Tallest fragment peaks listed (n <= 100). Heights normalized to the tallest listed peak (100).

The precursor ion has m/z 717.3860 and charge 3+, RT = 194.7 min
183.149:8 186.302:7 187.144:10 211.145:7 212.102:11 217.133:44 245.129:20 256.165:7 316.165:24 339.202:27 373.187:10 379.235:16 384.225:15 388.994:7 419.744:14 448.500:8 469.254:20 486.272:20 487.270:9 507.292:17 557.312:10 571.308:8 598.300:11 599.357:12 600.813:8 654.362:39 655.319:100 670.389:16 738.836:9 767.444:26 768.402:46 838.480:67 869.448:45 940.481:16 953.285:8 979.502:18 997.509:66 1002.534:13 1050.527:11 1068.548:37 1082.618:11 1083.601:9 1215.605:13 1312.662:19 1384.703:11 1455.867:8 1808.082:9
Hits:
#1 PAPLQFIAPFAGATIGEFFR [very high, 99%]
Modified residues: none
Elemental formula: C105H152N24O25
Monoisotopic mass: 2149.1360 Da
Precursor mass error: +0.1 ppm
Matched intensity: 81%
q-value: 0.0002
From protein: ATP synthase subunit alpha (atpA, Q8KAW8)
Position in protein: 233-252
Protein's organism: Chlorobaculum tepidum
Order not shown by the fragments: P1-L4, F18-R20
Identified fragments:
  655.319 y5
  838.480 b8
  997.509 y9
  768.402 y6
  869.448 y7
  217.133 int PF-CO
  654.362 b6
  1068.548 y10
  339.202 int PLQ
  767.444 b7
  316.165 int APF
  486.272 int PLQF
  469.254 y3
  245.129 int PF
  1312.662 y12
  979.502 y9-H2O
  507.292 b5
  379.235 b4
  670.389 int PLQFIA
  940.481 y8
  1215.605 y11
  599.357 int PLQFI
  598.300 y4
  1050.527 y10-H2O
  1082.618 b10
  373.187 int PFAG
  183.149 int PL-CO
  211.145 int PL

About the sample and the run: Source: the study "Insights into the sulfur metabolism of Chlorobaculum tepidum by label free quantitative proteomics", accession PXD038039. Organism of origin: Chlorobaculum tepidum TLS. Sample conditions: material: whole cell lysate; time: 40 hours post incubation. Digestion: trypsin. Fragmentation by HCD.